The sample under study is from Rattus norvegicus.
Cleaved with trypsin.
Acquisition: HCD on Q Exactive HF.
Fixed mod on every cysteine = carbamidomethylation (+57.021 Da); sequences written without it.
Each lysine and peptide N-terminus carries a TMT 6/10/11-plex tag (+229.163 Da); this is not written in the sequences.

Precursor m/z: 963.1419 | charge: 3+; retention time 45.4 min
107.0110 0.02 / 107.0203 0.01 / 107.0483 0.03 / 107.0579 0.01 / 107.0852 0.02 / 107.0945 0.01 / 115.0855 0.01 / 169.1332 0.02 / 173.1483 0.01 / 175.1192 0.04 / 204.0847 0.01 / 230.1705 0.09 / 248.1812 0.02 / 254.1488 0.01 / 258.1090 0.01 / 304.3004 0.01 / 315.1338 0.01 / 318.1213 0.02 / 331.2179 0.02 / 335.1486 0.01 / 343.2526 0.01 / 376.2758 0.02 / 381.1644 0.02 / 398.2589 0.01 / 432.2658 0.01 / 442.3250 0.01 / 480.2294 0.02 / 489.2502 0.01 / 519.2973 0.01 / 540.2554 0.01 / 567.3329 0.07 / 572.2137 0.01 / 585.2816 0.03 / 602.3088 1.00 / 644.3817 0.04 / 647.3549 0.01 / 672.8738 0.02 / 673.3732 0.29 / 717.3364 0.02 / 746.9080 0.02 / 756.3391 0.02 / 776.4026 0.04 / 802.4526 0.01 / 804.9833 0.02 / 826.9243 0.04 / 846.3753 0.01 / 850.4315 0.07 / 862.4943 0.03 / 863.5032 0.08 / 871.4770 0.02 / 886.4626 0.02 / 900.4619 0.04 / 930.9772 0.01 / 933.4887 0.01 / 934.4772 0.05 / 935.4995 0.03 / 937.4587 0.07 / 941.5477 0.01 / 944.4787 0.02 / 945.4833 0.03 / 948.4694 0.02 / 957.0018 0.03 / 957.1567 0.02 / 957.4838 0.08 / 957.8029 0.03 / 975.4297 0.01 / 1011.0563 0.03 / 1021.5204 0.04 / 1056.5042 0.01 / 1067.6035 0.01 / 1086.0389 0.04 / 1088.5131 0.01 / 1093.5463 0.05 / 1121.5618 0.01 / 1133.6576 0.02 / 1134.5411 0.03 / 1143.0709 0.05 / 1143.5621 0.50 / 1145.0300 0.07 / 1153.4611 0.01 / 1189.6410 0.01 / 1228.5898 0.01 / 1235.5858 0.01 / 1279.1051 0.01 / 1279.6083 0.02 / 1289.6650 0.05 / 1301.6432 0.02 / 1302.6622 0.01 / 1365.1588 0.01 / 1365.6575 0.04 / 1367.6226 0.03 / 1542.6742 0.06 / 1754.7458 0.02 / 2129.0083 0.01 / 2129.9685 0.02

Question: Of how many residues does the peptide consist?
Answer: Residue count: 21.

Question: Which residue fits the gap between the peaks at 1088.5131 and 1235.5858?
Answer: Here the gap is 147.0727, a match for phenylalanine (F) with its residue mass of 147.0684.

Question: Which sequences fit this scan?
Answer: TTSGAEKPDFCFLEEDPGICR
Est. probability: 0.99
Not ruled out: none

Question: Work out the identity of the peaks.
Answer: y1 (175.1192) | whole tag (230.1705) | internal GAE (258.1090) | y2-NH3 (318.1213) | b1 (331.2179) | y2 (335.1486) | b2 (432.2658) | b3 (519.2973) | b7++ (567.3329) | y5-NH3 (585.2816) | y5 (602.3088) | b5 (647.3549) | b9++ (673.3732) | y6 (717.3364) | b10++ (746.9080) | b6 (776.4026) | b11++ (826.9243) | y7 (846.3753) | b12++ (900.4619) | b13-NH3++ (948.4694) | b13++ (957.0018) | y8 (975.4297) | b14++ (1021.5204) | y15++ (1056.5042) | b15++ (1086.0389) | y9 (1088.5131) | b7 (1133.6576) | b16-H2O++ (1134.5411) | b16++ (1143.5621) | y19++ (1228.5898) | y10 (1235.5858) | y20++ (1279.1051) | y20++ isotope (1279.6083) | y12 (1542.6742) | y14 (1754.7458)

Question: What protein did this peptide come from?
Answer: Tissue factor pathway inhibitor (Tfpi, Q02445), residues 114 to 134.

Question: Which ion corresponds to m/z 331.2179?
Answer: m/z 331.2179 = b1; the first residue (T), charge 1+.

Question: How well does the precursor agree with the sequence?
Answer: With a calculated m/z of 963.1384, the error comes to +3.6 ppm.